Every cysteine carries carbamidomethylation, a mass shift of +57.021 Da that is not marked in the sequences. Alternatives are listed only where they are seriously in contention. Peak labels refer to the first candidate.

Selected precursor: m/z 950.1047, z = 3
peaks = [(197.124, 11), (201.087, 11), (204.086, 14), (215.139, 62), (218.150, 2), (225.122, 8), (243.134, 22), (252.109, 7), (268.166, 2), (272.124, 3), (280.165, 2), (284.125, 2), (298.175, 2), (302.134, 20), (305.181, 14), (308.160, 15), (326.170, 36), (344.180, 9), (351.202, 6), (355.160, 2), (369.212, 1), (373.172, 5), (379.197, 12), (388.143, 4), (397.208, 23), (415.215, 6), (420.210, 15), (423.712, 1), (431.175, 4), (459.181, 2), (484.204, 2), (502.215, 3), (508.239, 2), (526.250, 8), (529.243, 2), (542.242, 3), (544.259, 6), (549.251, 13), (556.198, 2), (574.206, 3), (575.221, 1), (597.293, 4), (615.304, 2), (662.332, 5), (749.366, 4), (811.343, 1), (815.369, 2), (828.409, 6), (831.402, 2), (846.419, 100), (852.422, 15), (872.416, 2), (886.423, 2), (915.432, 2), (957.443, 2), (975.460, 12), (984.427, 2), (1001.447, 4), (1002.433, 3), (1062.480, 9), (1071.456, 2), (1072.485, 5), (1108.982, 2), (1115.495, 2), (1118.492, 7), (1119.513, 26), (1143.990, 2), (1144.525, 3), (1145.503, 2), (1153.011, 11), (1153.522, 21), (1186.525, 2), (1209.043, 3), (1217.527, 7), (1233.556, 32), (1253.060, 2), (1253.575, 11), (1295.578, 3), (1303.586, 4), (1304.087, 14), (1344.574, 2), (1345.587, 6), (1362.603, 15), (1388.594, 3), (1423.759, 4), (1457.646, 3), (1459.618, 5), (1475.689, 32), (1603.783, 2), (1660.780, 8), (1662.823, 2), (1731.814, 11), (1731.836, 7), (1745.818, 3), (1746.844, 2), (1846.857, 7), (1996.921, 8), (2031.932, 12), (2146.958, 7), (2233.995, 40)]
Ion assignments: int AE (201.087), a2 (215.139), y2 (218.150), b2-H2O (225.122), b2 (243.134), int AEA (272.124), int PSL-H2O (280.165), int TAE-H2O (284.125), int PSL (298.175), int TAE (302.134), y3 (305.181), b3-H2O (326.170), b3 (344.180), int TAEA (373.172), int ASDN (388.143), b4-H2O (397.208), b4 (415.215), y4 (420.210), y8++ (423.712), b5-H2O (526.250), int PSLED (542.242), b5 (544.259), y5 (549.251), b6-H2O (597.293), b6 (615.304), y6 (662.332), y7 (749.366), y8-H2O (828.409), y8 (846.419), y18-NH3++ (915.432), y9-H2O (957.443), y9 (975.460), b10-H2O (984.427), b10 (1002.433), y10 (1062.480), y22-NH3++ (1108.982), y11 (1119.513), y23-NH3++ (1144.525), y23++ (1153.011), y23++ isotope (1153.522), y24-NH3++ (1209.043), y24++ (1217.527), y12 (1233.556), y25++ (1253.060), y26++ (1303.586), y13-H2O (1344.574), y13-NH3 (1345.587), y13 (1362.603), y14 (1475.689), y15 (1603.783), y16 (1660.780), y17 (1731.836), y18 (1846.857), y20 (2031.932), y21 (2146.958), y22 (2233.995)
Ranking:
- EITAEASDNADAGKLENGSEPSLEDSAK (99%)
Modified residues: none
Mass error: +1.0 ppm
Explained intensity: 76%
Bonds covered: 24 of 27
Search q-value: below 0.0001
Species: Sordaria macrospora
Neutral mass: 2847.292 Da

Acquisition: The sample under study is from Sordaria macrospora. Sample conditions: strain: R19027 (wild type); genotype: wild type; genome: PRJNA391581; material: mycelium; time: 7 days; medium: BMM liquid medium; method: trypsin digestion, pH 8. Proteolysis was carried out with trypsin.